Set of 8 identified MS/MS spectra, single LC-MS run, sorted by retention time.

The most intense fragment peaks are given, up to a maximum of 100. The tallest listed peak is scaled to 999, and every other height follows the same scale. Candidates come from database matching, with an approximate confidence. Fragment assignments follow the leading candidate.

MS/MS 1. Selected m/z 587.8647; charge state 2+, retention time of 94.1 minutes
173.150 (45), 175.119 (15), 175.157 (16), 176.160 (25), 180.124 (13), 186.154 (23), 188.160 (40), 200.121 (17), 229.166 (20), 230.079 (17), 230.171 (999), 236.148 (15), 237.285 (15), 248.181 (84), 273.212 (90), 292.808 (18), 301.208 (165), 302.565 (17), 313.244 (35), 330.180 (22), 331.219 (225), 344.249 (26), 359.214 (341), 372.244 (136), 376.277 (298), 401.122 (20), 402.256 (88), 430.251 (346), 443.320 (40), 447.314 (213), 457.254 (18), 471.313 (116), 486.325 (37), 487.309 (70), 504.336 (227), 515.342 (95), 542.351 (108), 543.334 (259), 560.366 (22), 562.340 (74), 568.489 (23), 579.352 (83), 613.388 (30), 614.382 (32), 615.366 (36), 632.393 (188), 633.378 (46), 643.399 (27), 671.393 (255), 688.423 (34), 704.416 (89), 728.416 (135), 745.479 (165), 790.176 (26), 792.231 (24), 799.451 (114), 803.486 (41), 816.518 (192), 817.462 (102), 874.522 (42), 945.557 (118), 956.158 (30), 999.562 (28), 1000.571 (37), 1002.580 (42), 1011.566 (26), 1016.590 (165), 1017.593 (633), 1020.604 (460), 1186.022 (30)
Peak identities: 376.277: y1 +K[TMT6plex], 447.314: y2 +A, 562.340: y3 +D, 633.378: y4 +A, 704.416: y5 +A, 803.486: y6 +V, 874.522: y7 +A, 301.208: b1 +[TMT6plex]-A, 372.244: b2 +A, 471.313: b3 +V, 542.351: b4 +A, 613.388: b5 +A, 728.416: b6 +D, 799.451: b7 +A, 615.366: y4-H2O, 273.212: a1, 344.249: a2, 443.320: a3, 579.352: precursor-NH3(2+), 230.171: tag ion
Likeliest peptide: [TMT6plex]-AAVAADAK[TMT6plex]
Confidence: 0.99
Chemical formula: C46[13C]8H93N11[15N]2O15; Calculated mass: 1173.7123 Da; Error: +2.2 ppm; Matched intensity: 37%; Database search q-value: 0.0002

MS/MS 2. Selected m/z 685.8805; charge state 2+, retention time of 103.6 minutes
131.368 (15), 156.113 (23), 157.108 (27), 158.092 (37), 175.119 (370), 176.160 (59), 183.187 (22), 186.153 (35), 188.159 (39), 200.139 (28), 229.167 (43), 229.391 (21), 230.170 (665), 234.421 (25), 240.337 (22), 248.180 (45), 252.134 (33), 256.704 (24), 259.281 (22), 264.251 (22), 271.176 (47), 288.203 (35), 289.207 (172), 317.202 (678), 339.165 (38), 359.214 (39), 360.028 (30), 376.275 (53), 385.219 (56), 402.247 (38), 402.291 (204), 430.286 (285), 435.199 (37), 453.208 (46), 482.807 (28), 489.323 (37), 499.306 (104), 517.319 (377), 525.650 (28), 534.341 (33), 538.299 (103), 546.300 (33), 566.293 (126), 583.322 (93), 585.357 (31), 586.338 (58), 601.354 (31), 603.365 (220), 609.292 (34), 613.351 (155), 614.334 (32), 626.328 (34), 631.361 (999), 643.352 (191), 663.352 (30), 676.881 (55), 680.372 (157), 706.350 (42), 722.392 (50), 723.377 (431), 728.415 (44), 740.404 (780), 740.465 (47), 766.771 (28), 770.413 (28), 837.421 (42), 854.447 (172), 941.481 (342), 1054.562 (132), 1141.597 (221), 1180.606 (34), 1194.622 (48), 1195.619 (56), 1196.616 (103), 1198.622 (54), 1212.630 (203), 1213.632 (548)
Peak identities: 175.119: y1 +R, 288.203: y2 +L, 402.247: y3 +N, 546.300: y5 +GS, 643.352: y6 +P, 740.404: y7 +P, 854.447: y8 +N, 941.481: y9 +S, 1054.562: y10 +I, 317.202: b1 +[TMT6plex]-S, 430.286: b2 +I, 517.319: b3 +S, 631.361: b4 +N, 728.415: b5 +P, 157.108: y1-H2O, 158.092: y1-NH3, 271.176: y2-NH3, 385.219: y3-NH3, 626.328: y6-NH3, 722.392: y7-H2O, 723.377: y7-NH3, 837.421: y8-NH3, 499.306: b3-H2O, 613.351: b4-H2O, 614.334: b4-NH3, 289.207: a1, 402.291: a2, 489.323: a3, 603.365: a4, 676.881: precursor-H2O(2+), 252.134: internal PPG, 339.165: internal PPGS, 453.208: internal PPGSN, 566.293: internal PPGSNL, 230.170: tag ion
Likeliest peptide: [TMT6plex]-SISNPPGSNLR
Confidence: 0.99
Chemical formula: C55[13C]4H100N17[15N]O19; Calculated mass: 1369.7517 Da; Error: -3.8 ppm; Matched intensity: 73%; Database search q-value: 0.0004

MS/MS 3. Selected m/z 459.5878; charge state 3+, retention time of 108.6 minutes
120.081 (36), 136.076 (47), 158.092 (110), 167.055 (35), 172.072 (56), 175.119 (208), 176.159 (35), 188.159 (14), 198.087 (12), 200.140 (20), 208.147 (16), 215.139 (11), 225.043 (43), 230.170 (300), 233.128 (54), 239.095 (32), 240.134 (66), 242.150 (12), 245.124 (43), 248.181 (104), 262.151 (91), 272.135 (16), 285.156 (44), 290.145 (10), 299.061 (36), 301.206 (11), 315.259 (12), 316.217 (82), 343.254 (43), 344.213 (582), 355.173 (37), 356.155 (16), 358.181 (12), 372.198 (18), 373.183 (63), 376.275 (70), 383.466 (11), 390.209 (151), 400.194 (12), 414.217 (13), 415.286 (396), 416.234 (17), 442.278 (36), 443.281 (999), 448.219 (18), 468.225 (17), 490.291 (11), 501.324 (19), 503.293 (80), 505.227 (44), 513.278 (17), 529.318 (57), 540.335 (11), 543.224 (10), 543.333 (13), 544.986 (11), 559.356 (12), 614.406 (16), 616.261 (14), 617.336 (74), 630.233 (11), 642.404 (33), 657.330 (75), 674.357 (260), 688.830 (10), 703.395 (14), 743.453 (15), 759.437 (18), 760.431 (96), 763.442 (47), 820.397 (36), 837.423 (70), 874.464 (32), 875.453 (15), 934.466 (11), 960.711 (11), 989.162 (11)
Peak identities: 175.119: y1 +R, 262.151: y2 +S, 390.209: y3 +Q, 503.293: y4 +I, 617.336: y5 +N, 674.357: y6 +G, 837.423: y7 +Y, 934.466: y8 +P, 344.213: b1 +[TMT6plex]-N, 443.281: b2 +V, 540.335: b3 +P, 703.395: b4 +Y, 874.464: b6 +GN, 158.092: y1-NH3, 245.124: y2-NH3, 372.198: y3-H2O, 373.183: y3-NH3, 657.330: y6-NH3, 820.397: y7-NH3, 316.217: a1, 415.286: a2, 172.072: internal GN, 242.150: internal IQ, 285.156: internal GNI, 448.219: internal YGNI, 136.076: immonium Y, 230.170: tag ion
Likeliest peptide: [TMT6plex]-NVPYGNIQSR
Confidence: 0.99
Chemical formula: C57[13C]4H98N17[15N]O18; Calculated mass: 1375.7411 Da; Error: +0.3 ppm; Matched intensity: 74%; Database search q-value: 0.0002

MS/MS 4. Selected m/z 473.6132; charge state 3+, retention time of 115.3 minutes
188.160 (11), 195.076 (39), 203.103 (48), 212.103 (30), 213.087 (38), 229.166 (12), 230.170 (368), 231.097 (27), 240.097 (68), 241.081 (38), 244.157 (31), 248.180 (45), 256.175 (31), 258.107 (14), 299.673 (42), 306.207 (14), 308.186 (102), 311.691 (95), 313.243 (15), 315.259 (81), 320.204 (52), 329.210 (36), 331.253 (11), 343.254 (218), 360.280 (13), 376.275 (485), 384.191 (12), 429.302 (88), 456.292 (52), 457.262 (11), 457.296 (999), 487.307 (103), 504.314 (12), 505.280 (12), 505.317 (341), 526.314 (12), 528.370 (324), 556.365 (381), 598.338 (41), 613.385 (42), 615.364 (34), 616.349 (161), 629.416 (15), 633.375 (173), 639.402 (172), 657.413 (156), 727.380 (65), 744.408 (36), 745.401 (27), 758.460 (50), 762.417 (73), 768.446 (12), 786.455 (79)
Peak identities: 376.275: y1 +K[TMT6plex], 505.317: y2 +E, 633.375: y3 +Q, 762.417: y4 +E, 343.254: b1 +[TMT6plex]-L, 457.296: b2 +N, 556.365: b3 +V, 657.413: b4 +T, 786.455: b5 +E, 487.307: y2-H2O, 244.157: y2-H2O(2+), 615.364: y3-H2O, 616.349: y3-NH3, 308.186: y3-H2O(2+), 744.408: y4-H2O, 639.402: b4-H2O, 768.446: b5-H2O, 315.259: a1, 429.302: a2, 528.370: a3, 629.416: a4, 758.460: a5, 203.103: internal TE-CO, 213.087: internal TE-H2O, 231.097: internal TE, 240.097: internal EQ-H2O, 258.107: internal EQ, 230.170: tag ion
Likeliest peptide: [TMT6plex]-LNVTEQEK[TMT6plex]
Confidence: 0.99
Chemical formula: C56[13C]8H109N13[15N]2O20; Calculated mass: 1417.8182 Da; Error: -0.3 ppm; Matched intensity: 86%; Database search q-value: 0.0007

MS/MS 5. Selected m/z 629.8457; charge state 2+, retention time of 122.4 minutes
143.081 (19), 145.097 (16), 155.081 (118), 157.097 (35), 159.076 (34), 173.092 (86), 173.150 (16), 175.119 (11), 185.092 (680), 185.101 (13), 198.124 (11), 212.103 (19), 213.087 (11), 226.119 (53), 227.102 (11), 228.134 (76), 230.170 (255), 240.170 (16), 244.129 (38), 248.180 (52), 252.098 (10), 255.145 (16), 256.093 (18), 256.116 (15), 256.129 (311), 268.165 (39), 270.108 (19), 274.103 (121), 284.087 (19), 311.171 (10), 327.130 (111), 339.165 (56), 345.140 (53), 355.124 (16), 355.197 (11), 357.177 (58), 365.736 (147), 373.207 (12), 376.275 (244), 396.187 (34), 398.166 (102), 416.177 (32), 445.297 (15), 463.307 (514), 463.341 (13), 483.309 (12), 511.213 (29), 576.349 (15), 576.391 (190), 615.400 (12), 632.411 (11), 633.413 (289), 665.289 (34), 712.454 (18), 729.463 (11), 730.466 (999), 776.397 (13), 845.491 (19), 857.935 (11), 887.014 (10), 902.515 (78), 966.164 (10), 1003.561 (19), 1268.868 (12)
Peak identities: 376.275: y1 +K[TMT6plex], 463.307: y2 +S, 576.391: y3 +L, 633.413: y4 +G, 730.466: y5 +P, 365.736: y5(2+), 845.491: y6 +D, 902.515: y7 +G, 1003.561: y8 +T, 185.092: b2 +[Acetyl]-AA, 256.129: b3 +A, 357.177: b4 +T, 445.297: y2-H2O, 615.400: y4-H2O, 712.454: y5-H2O, 339.165: b4-H2O, 396.187: b5-H2O, 511.213: b6-H2O, 665.289: b8-H2O, 157.097: a2, 228.134: a3, 143.081: internal AA, 145.097: internal AT-CO, 155.081: internal PG, 159.076: internal TG, 173.092: internal AT, 213.087: internal DP, 226.119: internal AAT-H2O, 244.129: internal AAT, 256.093: internal TGD-H2O, 268.165: internal PGL, 270.108: internal GDP, 274.103: internal TGD, 327.130: internal GDPG, 345.140: internal ATGD, 355.197: internal PGLS, 230.170: tag ion
Likeliest peptide: [Acetyl]-AAATGDPGLSK[TMT6plex]
Confidence: 0.99
Chemical formula: C51[13C]4H92N13[15N]O19; Calculated mass: 1257.6768 Da; Error: +0.1 ppm; Matched intensity: 91%; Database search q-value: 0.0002

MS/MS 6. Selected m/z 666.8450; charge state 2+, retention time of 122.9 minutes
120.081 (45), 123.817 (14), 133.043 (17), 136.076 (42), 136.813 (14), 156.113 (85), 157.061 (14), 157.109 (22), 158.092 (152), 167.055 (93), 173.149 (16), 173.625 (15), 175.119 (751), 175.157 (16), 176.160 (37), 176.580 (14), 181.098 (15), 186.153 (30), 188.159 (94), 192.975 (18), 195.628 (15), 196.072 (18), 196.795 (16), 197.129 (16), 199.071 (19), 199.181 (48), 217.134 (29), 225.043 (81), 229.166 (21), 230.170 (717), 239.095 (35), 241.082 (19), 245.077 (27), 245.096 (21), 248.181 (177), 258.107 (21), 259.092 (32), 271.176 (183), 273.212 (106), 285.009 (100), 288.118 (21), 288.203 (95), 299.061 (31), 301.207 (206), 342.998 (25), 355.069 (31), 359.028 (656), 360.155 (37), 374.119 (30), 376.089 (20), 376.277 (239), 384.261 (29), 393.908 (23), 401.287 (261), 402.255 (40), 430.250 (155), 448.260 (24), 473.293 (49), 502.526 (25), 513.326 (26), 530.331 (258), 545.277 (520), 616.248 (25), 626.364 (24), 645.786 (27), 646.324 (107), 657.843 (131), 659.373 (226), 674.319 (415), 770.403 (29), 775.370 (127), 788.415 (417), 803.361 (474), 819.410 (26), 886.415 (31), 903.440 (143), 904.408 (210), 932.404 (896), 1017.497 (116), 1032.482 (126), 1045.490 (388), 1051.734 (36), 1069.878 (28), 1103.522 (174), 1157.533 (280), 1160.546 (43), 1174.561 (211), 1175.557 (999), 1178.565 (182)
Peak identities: 175.119: y1 +R, 288.203: y2 +L, 401.287: y3 +L, 530.331: y4 +E, 659.373: y5 +E, 788.415: y6 +E, 903.440: y7 +D, 1032.482: y8 +E, 301.207: b1 +[TMT6plex]-A, 430.250: b2 +E, 545.277: b3 +D, 674.319: b4 +E, 803.361: b5 +E, 932.404: b6 +E, 1045.490: b7 +L, 157.109: y1-H2O, 158.092: y1-NH3, 271.176: y2-NH3, 384.261: y3-NH3, 770.403: y6-H2O, 886.415: y7-NH3, 273.212: a1, 402.255: a2, 646.324: a4, 775.370: a5, 904.408: a6, 1017.497: a7, 657.843: precursor-H2O(2+), 241.082: internal EE-H2O, 245.077: internal ED, 259.092: internal EE, 374.119: internal EDE, 230.170: tag ion
Likeliest peptide: [TMT6plex]-AEDEEELLR
Confidence: 0.99
Chemical formula: C53[13C]4H94N13[15N]O22; Calculated mass: 1331.6772 Da; Error: -1.3 ppm; Matched intensity: 63%; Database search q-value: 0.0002

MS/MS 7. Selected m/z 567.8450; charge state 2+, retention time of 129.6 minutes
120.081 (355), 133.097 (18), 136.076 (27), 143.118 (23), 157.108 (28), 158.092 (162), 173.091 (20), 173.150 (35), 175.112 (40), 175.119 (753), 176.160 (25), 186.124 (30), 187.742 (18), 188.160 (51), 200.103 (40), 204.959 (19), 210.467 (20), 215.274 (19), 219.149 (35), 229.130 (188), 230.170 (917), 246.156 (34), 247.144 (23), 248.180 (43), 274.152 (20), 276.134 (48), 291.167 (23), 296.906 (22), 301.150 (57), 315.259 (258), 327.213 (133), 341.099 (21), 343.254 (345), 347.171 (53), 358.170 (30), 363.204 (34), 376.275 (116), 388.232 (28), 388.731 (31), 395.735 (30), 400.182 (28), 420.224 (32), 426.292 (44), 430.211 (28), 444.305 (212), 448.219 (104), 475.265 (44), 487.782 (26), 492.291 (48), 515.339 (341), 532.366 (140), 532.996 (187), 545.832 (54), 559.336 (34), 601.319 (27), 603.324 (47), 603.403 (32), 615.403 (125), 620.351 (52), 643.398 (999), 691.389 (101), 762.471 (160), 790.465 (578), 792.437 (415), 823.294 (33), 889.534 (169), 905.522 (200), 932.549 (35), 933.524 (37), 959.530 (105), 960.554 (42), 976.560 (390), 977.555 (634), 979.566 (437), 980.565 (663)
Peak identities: 175.119: y1 +R, 246.156: y2 +A, 492.291: y4 +FV, 620.351: y5 +Q, 691.389: y6 +A, 792.437: y7 +T, 343.254: b1 +[TMT6plex]-L, 444.305: b2 +T, 515.339: b3 +A, 643.398: b4 +Q, 790.465: b5 +F, 889.534: b6 +V, 157.108: y1-H2O, 158.092: y1-NH3, 229.130: y2-NH3, 327.213: y3-H2O, 475.265: y4-NH3, 603.324: y5-NH3, 426.292: b2-H2O, 315.259: a1, 615.403: a4, 762.471: a5, 559.336: precursor-NH3(2+), 173.091: internal TA, 200.103: internal AQ, 219.149: internal FV-CO, 247.144: internal FV, 276.134: internal QF, 301.150: internal TAQ, 347.171: internal AQF, 448.219: internal TAQF, 120.081: immonium F, 230.170: tag ion
Likeliest peptide: [TMT6plex]-LTAQFVAR
Confidence: 0.99
Chemical formula: C49[13C]4H88N13[15N]O13; Calculated mass: 1133.6760 Da; Error: -0.5 ppm; Matched intensity: 64%; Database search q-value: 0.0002

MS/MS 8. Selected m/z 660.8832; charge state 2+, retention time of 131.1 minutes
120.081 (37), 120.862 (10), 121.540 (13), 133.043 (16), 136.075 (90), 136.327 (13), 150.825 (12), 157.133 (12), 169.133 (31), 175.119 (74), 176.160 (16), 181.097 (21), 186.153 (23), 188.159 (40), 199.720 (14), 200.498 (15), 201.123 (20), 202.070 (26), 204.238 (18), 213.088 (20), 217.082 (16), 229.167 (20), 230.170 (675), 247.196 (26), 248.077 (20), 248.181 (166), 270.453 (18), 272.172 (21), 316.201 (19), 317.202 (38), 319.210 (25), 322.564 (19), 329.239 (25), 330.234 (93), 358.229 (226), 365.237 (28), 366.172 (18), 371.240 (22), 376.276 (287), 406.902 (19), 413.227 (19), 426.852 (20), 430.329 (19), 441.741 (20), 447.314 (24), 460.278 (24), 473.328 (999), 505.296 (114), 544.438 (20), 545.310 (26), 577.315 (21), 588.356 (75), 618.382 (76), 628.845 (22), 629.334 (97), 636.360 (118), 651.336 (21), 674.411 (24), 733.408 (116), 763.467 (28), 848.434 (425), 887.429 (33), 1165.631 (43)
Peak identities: 376.276: y1 +K[TMT6plex], 473.328: y2 +P, 588.356: y3 +D, 358.229: b1 +[TMT6plex]-Q, 505.296: b2 +F, 618.382: b3 +L, 733.408: b4 +D, 848.434: b5 +D, 330.234: a1, 213.088: internal DP, 120.081: immonium F, 230.170: tag ion
Likeliest peptide: [TMT6plex]-QFLDDPK[TMT6plex]
Confidence: 0.98
Chemical formula: C55[13C]8H99N11[15N]2O17; Calculated mass: 1319.7491 Da; Error: +2.1 ppm; Matched intensity: 67%; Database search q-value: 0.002

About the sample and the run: The sample was prepared from Homo sapiens. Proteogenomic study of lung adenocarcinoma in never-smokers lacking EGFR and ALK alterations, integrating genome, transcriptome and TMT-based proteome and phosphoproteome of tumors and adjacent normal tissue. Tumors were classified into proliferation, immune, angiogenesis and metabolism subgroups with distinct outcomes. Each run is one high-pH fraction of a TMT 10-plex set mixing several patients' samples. Conditions of this sample: material: lung tissue; clinical group: never-smoker lung adenocarcinoma without EGFR or ALK alteration; extract: tryptic peptides, high-pH reversed-phase fraction, global proteome; fraction: 16. The digesting enzyme was trypsin. Fragmentation by HCD; spectra measured on Q Exactive.